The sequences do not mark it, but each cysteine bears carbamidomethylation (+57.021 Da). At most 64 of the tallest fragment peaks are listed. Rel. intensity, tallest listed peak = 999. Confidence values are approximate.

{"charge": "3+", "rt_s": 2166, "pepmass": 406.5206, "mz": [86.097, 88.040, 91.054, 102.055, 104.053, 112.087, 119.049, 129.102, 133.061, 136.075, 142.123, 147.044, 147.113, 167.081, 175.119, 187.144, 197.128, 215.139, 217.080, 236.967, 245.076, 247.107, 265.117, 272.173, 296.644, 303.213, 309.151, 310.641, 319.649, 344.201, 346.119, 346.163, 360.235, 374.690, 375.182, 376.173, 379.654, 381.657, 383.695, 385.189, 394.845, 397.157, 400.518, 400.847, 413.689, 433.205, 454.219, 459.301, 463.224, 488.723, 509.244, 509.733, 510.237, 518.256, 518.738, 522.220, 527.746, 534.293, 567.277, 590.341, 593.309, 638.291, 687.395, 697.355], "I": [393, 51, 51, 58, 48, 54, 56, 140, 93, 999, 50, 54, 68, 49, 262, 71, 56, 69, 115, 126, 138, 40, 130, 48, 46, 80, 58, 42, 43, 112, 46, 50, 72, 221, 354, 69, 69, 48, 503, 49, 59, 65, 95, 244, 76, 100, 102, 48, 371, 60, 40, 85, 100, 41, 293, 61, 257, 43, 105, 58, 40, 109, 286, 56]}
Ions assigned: 86.097 = imm L/I, 102.055 = imm E, 112.087 = imm R-NH3, 136.075 = imm Y, 175.119 = y1, 265.117 = a2, 303.213 = y2, 309.151 = y8^3, 376.173 = y6-H2O^2, 400.518 = precursor-H2O^3, 400.847 = precursor-NH3^3, 413.689 = y7^2, 454.219 = y8-H2O^2, 463.224 = y8^2, 518.738 = y9-H2O^2, 522.220 = b9^2, 527.746 = y9^2
Ranked matches:
1. YEVGEGIEKR + a calcium ion in place of two protons (+37.947 Da) (site open) [strong, 90%]
Protein match: Elongation factor Ts (tsf, A0ABM5LWE4) | Position in protein: 270-279 | Organism: Bacillus atrophaeus

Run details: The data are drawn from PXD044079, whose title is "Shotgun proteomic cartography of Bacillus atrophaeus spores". Species: Bacillus atrophaeus ATCC 9372. Enzyme used for proteolysis: trypsin. The experiment used Q Exactive HF as its mass spectrometer.